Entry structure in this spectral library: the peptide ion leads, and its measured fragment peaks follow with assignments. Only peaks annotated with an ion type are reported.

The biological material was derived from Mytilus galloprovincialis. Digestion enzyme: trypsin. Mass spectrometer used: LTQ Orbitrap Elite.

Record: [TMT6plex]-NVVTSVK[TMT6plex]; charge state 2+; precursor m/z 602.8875
230.170[100] intact tag,
316.219[23] a1,
344.214[71] b1,
376.276[41] y1,
415.287[34] a2,
443.282[49] b2,
475.344[13] y2,
514.355[7] a3,
542.350[32] b3,
562.377[20] y3,
625.388[4] b4-H2O,
643.399[19] b4,
663.424[34] y4,
712.419[10] b5-H2O,
730.431[14] b5,
762.493[23] y5,
811.482[4] b6-H2O,
829.500[5] b6,
861.560[7] y6,
1204.768[48] p
Confidence in the match: 99%

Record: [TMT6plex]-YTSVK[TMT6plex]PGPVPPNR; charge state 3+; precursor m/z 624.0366
175.119[22] y1,
230.170[100] intact tag,
365.240[8] a1,
369.189[12] y3-NH3,
466.241[30] y4-NH3,
483.268[29] y4,
494.283[10] b2,
581.313[17] b3,
833.462[63] y8,
1037.638[16] b5,
1191.713[26] b7
Confidence in the match: 90%

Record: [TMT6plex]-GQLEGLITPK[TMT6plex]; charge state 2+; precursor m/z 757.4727
230.170[98] intact tag,
287.192[26] b1,
300.156[11] int LEG,
376.276[24] y1,
387.256[31] a2,
415.250[61] b2,
473.329[100] y2,
500.340[19] a3,
528.334[22] b3,
574.376[26] y3,
629.384[14] a4,
657.376[33] b4,
714.398[78] b5,
799.488[62] a6,
827.482[84] b6,
940.565[33] b7,
1041.617[17] b8
Confidence in the match: 99%

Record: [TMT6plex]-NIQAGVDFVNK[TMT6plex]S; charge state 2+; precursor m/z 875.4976
120.081[4] imm F,
230.170[100] intact tag,
272.123[4] int GVD,
316.218[22] a1,
344.213[82] b1,
429.301[31] a2,
457.296[38] b2,
463.306[11] y2,
557.360[9] a3,
577.349[21] y3,
585.355[41] b3,
628.395[5] a4,
656.393[22] b4,
676.418[6] y4,
713.413[19] b5,
784.484[4] a6,
812.476[6] b6,
823.485[15] y5,
910.477[7] b7-NH3,
927.507[33] b7,
938.513[9] y6,
1074.579[7] b8,
1094.603[10] y8
Confidence in the match: 99%